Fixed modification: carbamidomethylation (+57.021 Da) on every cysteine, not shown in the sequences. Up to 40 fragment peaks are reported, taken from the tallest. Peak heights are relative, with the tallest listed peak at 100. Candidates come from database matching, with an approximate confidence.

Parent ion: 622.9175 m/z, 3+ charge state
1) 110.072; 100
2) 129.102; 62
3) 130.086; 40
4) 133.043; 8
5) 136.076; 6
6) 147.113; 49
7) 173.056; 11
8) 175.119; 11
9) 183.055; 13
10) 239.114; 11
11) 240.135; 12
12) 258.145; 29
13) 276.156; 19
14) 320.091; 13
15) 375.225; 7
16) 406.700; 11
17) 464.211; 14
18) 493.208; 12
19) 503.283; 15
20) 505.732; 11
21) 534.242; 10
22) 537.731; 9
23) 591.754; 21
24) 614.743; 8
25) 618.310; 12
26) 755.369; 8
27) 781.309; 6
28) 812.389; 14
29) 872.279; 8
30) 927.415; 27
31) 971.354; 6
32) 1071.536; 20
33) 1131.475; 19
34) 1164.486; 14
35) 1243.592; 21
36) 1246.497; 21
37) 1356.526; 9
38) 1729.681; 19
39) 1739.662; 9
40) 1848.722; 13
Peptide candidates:
1. HTGERPYECEDCGEK | 90%
Mods: only the fixed ones
Mass error: -0.1 ppm
Matched intensity: 50%
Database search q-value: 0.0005
Residues the ladder does not order: G3-D11, C12-G13
Assignments:
imm. H 110.07
y1-H2O 129.10
y1 147.11
y1-NH3 130.09
y2-H2O 258.15
y2 276.16
y14 1729.68
y4 493.21
b2 239.11
b11-H2O 1356.53
imm. C(cam) 133.04
imm. Y 136.08

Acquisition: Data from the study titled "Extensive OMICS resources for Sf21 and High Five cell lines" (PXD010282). The study's record names Spodoptera frugiperda and Trichoplusia ni. Recorded for this sample: strain: Sf21; material: cells; extract: tryptic peptides, high pH reversed-phase prefractionated; method: MaxQuant Andromeda peak list, HCD FTMS. Proteolytic enzyme: trypsin. These are deconvoluted peaks, so an ion of higher charge, the precursor included, can appear at its 1+ m/z.